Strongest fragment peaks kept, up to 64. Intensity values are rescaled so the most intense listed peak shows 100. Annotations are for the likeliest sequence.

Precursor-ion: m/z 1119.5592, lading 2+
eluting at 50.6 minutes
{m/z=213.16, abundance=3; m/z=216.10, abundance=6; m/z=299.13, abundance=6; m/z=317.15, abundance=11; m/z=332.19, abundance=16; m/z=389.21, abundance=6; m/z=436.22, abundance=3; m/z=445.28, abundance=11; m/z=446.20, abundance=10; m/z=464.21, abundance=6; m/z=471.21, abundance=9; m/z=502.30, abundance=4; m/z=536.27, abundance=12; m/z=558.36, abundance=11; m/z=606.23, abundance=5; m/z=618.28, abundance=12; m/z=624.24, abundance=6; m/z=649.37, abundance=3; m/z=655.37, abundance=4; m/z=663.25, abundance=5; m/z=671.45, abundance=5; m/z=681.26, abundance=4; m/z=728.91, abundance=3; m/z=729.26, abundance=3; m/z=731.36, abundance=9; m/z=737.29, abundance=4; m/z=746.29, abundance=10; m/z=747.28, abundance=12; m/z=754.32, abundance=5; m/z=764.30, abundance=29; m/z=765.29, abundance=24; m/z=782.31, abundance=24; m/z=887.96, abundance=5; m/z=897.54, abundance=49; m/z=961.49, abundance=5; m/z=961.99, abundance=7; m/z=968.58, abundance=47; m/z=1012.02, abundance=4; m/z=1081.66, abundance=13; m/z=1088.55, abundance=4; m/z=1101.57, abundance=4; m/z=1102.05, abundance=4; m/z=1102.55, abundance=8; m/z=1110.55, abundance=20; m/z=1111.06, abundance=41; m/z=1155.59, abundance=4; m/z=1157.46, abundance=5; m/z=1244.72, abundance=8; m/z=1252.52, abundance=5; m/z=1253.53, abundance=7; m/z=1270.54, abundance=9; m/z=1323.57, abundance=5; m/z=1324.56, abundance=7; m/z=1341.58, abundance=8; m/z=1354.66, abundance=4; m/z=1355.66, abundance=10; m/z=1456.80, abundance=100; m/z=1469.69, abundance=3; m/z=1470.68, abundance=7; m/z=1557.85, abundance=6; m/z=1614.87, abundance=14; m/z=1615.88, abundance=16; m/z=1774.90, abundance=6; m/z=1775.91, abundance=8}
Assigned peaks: y3 +GQK (332.19); y4 +L (445.28); y5 +L (558.36); y6 +I (671.45); y8 +PE (897.54); y9 +A (968.58); y10 +I (1081.66); y11 +Y (1244.72); y13 +PD (1456.80); y13++ (728.91); y14 +T (1557.85); y15 +G (1614.87); y16 +C(+57.02) (1774.90); y16++ (887.96); y17++ +F (961.49); y18++ +T (1012.02); b2 +TN (216.10); b3 +T (317.15); b4 +F (464.21); b5 +C(+57.02) (624.24); b6 +G (681.26); b7 +T (782.31); b10 +PDY (1157.46); b11 +I (1270.54); b12 +A (1341.58); b3-H2O (299.13); b4-H2O (446.20); b5-H2O (606.23); b6-H2O (663.25); b7-H2O (764.30); b7-NH3 (765.29); b11-H2O (1252.52); b12-H2O (1323.57); a4 (436.22); a7 (754.32); precursor-H2O++ (1110.55); precursor-NH3++ (1111.06); y17++ M+1 (961.99); b11-H2O M+1 (1253.53); b12-H2O M+1 (1324.56); y15 M+1 (1615.88); y16 M+1 (1775.91)
Leading candidate: TNTFC(+57.02)GTPDYIAPEILLGQK - 99%
Precursor error: +0.0 ppm
Intensity explained: 81%
Precursor neutral mass: 2237.104 Da
Order not shown by the fragments: T1-N2, P8-D9, P13-E14, G18-K20

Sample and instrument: Recorded for this sample: run type: standard. Fragmentation method: HCD. Source: synthetic peptides.